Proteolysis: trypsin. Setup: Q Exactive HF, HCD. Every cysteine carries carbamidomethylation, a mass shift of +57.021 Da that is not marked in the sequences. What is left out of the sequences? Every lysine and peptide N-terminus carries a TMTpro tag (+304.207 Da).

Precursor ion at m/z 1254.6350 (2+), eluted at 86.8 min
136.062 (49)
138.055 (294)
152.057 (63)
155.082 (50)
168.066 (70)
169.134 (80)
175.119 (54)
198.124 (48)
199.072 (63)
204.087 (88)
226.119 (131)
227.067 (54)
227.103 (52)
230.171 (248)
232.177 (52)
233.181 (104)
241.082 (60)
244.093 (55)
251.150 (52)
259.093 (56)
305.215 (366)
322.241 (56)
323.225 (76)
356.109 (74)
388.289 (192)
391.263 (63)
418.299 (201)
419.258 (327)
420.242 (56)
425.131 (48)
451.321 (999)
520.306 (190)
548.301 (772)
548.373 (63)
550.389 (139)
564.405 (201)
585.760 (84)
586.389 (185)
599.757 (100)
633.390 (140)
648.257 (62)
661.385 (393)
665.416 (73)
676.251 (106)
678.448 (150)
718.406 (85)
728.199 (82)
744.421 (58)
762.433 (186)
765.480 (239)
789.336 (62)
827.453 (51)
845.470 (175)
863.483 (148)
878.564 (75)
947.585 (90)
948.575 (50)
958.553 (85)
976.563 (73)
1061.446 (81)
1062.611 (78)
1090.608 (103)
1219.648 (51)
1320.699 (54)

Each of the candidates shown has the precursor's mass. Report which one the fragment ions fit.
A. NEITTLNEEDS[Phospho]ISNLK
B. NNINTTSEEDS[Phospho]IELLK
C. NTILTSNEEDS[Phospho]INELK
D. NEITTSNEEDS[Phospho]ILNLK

It is A, NEITTLNEEDS[Phospho]ISNLK.

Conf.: 90%
Explained peaks: {"241.082": "int EE-H2O", "244.093": "int NE", "259.093": "int EE", "305.215": "cleaved tag", "391.263": "a1", "419.258": "b1", "451.321": "y1", "520.306": "a2", "548.301": "b2", "564.405": "y2", "633.390": "a3", "661.385": "b3", "678.448": "y3", "744.421": "b4-H2O", "762.433": "b4", "765.480": "y4", "845.470": "b5-H2O", "863.483": "b5", "878.564": "y5", "947.585": "y6-H3PO4", "948.575": "a6", "958.553": "b6-H2O", "976.563": "b6", "1062.611": "y7-H3PO4", "1090.608": "b7", "1219.648": "b8", "1320.699": "y9-H3PO4"}